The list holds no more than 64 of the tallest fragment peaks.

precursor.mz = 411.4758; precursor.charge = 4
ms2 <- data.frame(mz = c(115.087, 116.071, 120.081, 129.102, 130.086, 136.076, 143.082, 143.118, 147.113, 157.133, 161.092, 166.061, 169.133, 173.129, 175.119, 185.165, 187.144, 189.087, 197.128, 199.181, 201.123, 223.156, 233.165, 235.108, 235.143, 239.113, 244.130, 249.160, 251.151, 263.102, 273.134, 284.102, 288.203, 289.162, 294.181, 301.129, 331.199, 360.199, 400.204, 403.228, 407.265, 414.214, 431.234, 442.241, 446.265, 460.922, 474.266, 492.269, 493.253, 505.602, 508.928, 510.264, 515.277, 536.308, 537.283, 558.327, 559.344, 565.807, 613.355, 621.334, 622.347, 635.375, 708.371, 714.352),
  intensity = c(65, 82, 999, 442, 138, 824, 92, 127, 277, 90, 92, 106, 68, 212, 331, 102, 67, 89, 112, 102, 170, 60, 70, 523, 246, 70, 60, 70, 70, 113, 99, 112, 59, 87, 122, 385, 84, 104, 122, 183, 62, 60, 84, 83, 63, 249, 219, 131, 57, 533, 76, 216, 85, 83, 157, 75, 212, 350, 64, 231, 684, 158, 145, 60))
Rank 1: VYHLFIRPGEAANR
Conf.: 99%
Chemical formula: C75H115N23O19
Calculated mass: 1641.8740 Da
Precursor mass error: +0.1 ppm
Matched intensity: 38%
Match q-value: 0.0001
Organism: Giardia intestinalis
Precursor neutral mass: 1641.874 Da
Stretches of unproven order: I6-R7, P8-E10
Annotated peaks: imm(F) at 120.08 | imm(Y) at 136.08 | y1 at 175.12 | a2 at 235.14 | y2 at 289.16 | y3 at 360.20 | y4-NH3 at 414.21 | y4 at 431.23 | y12+++ at 460.92 | y9++ at 492.27 | y13+++ at 515.28 | y10++ at 565.81 | y11++ at 622.35 | y7 at 714.35

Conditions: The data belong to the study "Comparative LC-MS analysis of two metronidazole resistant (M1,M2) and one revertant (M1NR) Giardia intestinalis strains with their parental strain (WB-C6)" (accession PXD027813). Biological source: Giardia lamblia ATCC 50803. Trophozoites grown to 80% confluence in TYI-S-33, PBS-washed pellets lysed in octyl glucopyranoside/6 M urea, reduced, alkylated, on-filter trypsin digest; label-free 150 min C18 reversed-phase gradient on Q Exactive Plus Orbitrap. Conditions of this sample: material: trophozoite cells; medium: TYI-S-33; strain: WB-C6; genotype: parental, metronidazole sensitive. Digested with trypsin. Data were collected with HCD fragmentation on Q Exactive Plus.